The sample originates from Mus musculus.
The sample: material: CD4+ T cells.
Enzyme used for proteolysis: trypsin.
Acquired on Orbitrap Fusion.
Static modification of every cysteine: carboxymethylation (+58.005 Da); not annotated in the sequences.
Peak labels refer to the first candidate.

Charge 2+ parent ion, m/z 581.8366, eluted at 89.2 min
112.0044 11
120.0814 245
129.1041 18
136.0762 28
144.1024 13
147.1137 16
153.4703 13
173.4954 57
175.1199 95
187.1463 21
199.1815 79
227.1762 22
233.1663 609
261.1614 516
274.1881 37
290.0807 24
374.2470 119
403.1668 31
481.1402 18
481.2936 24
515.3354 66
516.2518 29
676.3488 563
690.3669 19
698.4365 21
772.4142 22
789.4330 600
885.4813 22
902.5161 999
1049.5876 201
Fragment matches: 175.1199 y1 | 274.1881 y2 | 515.3354 y4 | 676.3488 y5 | 789.4330 y6 | 902.5161 y7 | 1049.5876 y8 | 261.1614 b2 | 374.2470 b3 | 772.4142 y6-NH3 | 233.1663 a2 | 199.1815 LI-CO internal | 227.1762 LI internal | 290.0807 CQ internal | 403.1668 ICQ internal | 516.2518 LICQ internal | 120.0814 immonium F
Possible peptides: {"IFLICQIVR": "near certain"}
Elemental formula: C54H91N13O13S
Monoisotopic mass: 1161.6580 Da
Precursor mass error: +0.6 ppm
Bond coverage: 7 of 8
Source protein: Dedicator of cytokinesis protein 2 (Dock2, Q8C3J5)
Organism: Mus musculus